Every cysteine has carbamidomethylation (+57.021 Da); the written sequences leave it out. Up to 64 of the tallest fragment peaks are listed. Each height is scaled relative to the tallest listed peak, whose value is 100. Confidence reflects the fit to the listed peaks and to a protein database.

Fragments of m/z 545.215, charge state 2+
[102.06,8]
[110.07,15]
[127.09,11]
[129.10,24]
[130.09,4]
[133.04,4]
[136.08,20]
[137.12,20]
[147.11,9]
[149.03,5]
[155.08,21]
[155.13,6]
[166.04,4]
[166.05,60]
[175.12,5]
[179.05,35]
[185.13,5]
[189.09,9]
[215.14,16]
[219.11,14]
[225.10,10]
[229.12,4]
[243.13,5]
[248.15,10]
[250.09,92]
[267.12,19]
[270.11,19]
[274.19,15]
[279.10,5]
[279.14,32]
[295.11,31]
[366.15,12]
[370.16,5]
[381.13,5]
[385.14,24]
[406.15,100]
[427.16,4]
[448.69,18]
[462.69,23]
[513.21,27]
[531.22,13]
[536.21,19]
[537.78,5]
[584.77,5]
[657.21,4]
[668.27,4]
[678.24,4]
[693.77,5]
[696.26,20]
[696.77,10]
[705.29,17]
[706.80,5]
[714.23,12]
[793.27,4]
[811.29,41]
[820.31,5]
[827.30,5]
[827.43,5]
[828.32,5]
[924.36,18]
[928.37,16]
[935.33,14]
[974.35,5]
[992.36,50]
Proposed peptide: PGDDSSHDLM(+15.99)
P(correct): 99%
Modified residues: oxidation on M10; Explained intensity: 57%; Bonds covered: 8 of 9; Protein: Prostate-specific antigen (KLK3, P07288); Taxon: Homo sapiens; Order taken from the database: none
Matched peaks: [(166.05, "y(1)"), (279.14, "y(2)"), (531.22, "y(4)"), (705.29, "y(6)"), (820.31, "y(7)"), (935.33, "y(8)"), (992.36, "y(9)"), (155.08, "b(2)"), (270.11, "b(3)"), (385.14, "b(4)"), (696.26, "b(7)"), (811.29, "b(8)"), (406.15, "b(8)(2+)"), (924.36, "b(9)"), (462.69, "b(9)(2+)"), (102.06, "y(1)-CH4SO"), (215.14, "y(2)-CH4SO"), (513.21, "y(4)-H2O"), (928.37, "y(9)-CH4SO"), (974.35, "y(9)-H2O"), (678.24, "b(7)-H2O"), (793.27, "b(8)-H2O"), (127.09, "a(2)"), (536.21, "prec-H2O(2+)"), (225.10, "internal SH"), (229.12, "internal DL"), (427.16, "internal DSSH"), (110.07, "imm(H)")]

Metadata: Biological source: Homo sapiens. Tandem mass spectra were obtained by HCD.